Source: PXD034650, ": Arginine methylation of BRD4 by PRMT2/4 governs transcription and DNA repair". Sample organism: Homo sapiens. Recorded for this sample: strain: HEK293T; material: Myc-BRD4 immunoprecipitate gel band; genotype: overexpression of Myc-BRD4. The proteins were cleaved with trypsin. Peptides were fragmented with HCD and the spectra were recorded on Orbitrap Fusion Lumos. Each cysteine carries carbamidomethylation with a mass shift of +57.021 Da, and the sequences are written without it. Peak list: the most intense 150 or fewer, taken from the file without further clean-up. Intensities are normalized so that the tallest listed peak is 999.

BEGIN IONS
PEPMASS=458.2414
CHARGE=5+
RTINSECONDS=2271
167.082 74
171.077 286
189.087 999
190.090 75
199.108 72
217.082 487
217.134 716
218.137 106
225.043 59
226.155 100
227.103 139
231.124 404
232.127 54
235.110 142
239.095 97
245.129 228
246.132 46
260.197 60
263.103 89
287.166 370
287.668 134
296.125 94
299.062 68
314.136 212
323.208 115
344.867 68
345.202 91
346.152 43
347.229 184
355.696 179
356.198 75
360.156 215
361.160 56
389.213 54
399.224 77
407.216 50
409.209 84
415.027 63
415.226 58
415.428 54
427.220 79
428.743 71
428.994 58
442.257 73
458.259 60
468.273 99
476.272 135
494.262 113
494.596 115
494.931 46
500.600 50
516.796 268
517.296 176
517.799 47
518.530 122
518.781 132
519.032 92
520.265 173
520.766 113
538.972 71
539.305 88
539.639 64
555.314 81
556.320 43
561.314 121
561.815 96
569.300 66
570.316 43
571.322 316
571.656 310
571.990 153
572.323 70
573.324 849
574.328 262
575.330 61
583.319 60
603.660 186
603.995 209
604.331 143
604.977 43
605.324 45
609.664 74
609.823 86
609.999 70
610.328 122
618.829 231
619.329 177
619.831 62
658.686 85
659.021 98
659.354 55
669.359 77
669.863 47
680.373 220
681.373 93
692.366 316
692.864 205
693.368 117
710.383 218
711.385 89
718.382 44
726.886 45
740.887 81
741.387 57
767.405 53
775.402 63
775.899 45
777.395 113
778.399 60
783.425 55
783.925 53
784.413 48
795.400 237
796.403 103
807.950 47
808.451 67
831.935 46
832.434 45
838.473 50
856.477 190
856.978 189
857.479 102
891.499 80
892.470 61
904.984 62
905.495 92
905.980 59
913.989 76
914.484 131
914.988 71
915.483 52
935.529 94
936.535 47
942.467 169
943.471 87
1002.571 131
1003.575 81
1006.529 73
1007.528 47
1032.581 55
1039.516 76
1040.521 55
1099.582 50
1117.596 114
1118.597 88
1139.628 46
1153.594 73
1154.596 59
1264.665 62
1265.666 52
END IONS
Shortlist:
  SEPFS[Formyl]PSLRPEPPKHPESIK (fairly high)
Precursor mass error: +2.7 ppm
Share of listed intensity explained: 58%
Bonds covered: 13 of 19
Protein: Bromodomain-containing protein 4 (BRD4, O60885)
Taxon: Homo sapiens
Residues the ladder does not order: S1-E2, S7-E11, I19-K20
Identified fragments:
mz,ion
189.09,a2
190.09,a2 iso1
199.11,internal EP-CO
217.08,b2
217.13,internal PF-CO
218.14,internal PF-CO iso1
226.16,internal PK
227.10,internal EP
235.11,internal FS[Formyl]-CO
245.13,internal PF
246.13,internal PF iso1
260.20,y2
263.10,internal FS[Formyl]
287.17,y5^2
287.67,y5^2 iso1
296.13,b3-H2O
314.14,b3
323.21,internal PPK
344.87,y9^3
347.23,y3
355.70,y6^2
356.20,y6^2 iso1
360.16,internal PFS[Formyl]
361.16,internal PFS[Formyl] iso1
415.03,y18^5
415.23,y18^5 iso1
415.43,y18^5 iso2
427.22,internal PESI
458.26,y4-H2O
468.27,y8^2
476.27,y4
516.80,y9^2
517.30,y9^2 iso1
517.80,y9^2 iso2
538.97,y14^3
539.31,y14^3 iso1
539.64,y14^3 iso2
555.31,y5-H2O
556.32,y5-H2O iso1
571.32,y15^3
571.66,y15^3 iso1
571.99,y15^3 iso2
572.32,y15^3 iso3
573.32,y5
574.33,y5 iso1
575.33,y5 iso2
609.66,y16^3
610.00,y16^3 iso1
610.33,y16^3 iso2
658.69,y17^3
659.02,y17^3 iso1
659.35,y17^3 iso2
680.37,internal PSLRPE
681.37,internal PSLRPE iso1
710.38,y6
711.39,y6 iso1
807.95,y14^2
808.45,y14^2 iso1
838.47,y7
856.48,y15^2
856.98,y15^2 iso1
857.48,y15^2 iso2
904.98,y16-H2O^2
913.99,y16^2
914.48,y16^2 iso1
914.99,y16^2 iso2
915.48,y16^2 iso3
935.53,y8
936.54,y8 iso1
1032.58,y9